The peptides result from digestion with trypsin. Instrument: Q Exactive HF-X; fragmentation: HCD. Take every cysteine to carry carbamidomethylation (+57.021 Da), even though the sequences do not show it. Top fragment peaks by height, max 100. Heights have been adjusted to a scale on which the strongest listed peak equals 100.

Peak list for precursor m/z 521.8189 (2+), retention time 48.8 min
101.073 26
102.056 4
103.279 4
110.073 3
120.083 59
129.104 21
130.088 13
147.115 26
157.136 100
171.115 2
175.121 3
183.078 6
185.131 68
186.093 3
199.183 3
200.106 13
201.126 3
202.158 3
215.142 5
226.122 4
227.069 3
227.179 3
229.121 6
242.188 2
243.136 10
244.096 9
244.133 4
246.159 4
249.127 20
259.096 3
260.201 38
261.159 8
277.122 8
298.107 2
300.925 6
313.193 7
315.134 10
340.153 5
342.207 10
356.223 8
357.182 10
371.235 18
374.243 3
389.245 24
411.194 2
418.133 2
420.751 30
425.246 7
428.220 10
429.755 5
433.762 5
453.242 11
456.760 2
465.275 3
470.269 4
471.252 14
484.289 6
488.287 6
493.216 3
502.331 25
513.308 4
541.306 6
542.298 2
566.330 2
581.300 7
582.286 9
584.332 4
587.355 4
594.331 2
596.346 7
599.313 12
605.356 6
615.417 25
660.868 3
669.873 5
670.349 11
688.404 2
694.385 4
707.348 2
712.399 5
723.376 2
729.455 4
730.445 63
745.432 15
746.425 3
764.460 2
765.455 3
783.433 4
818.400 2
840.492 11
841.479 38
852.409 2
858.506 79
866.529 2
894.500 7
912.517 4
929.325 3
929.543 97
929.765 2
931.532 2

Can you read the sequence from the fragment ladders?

Precursor (2+) at m/z 521.8189: neutral mass 1041.623 Da.

Reading the y ions from the C-terminus, with water plus a proton (19.018) as the start:
y1 147.115: +128.097 = K
y2 260.201: +113.086 = L/I
y3 389.245: +129.044 = E
y4 502.331: +113.086 = L/I
y5 615.417: +113.086 = L/I
y6 730.445: +115.028 = D
y7 858.506: +128.061 = Q
y8 929.543: +71.037 = A
Whole peptide (MH+) minus the last y ion: 113.09 = L/I

b series (read from the N-terminus; start 1.007, a proton):
b2 185.131: +184.124 = a gap consistent with A + L/I
b3 313.193: +128.062 = Q
b4 428.220: +115.027 = D
b5 541.306: +113.086 = L/I
b7 783.433: +242.127 = a gap consistent with E + L/I, or K + N
From the final b ion to the whole peptide (MH+ minus water): 241.19 = a gap consistent with K + L/I

For the matched peptide, IAQDLLEIK, the calculated mass is 1041.607 Da. The mass differences alone cannot distinguish L from I.

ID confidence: 99%
Peak labels:
101.073: imm. Q
102.056: imm. E
129.104: y1-H2O
130.088: y1-NH3
147.115: y1
157.136: a2
185.131: b2
199.183: int(LL-CO)
200.106: int(AQ)
201.126: int(DL-CO)
215.142: int(LE-CO)
227.179: int(LL)
229.121: int(DL)
242.188: y2-H2O
243.136: int(LE)
244.096: int(QD)
260.201: y2
313.193: b3
315.134: int(AQD)
342.207: int(DLL)
356.223: int(LLE)
357.182: int(QDL)
371.235: y3-H2O
389.245: y3
411.194: b4-NH3
420.751: y7-H2O^2+
428.220: b4
429.755: y7^2+
456.760: y8-NH3^2+
465.275: y8^2+
470.269: int(QDLL)
471.252: int(DLLE)
502.331: y4
513.308: p-NH3^2+
541.306: b5
615.417: y5
730.445: y6
783.433: b7
840.492: y7-H2O
841.479: y7-NH3
858.506: y7
912.517: y8-NH3
929.543: y8
Probable co-eluting peptide: LALGTVIEAR/2 at m/z 521.82, with y1 175.121, y2 246.159, y4 488.287, y5 587.355, y6 688.404, y7 745.432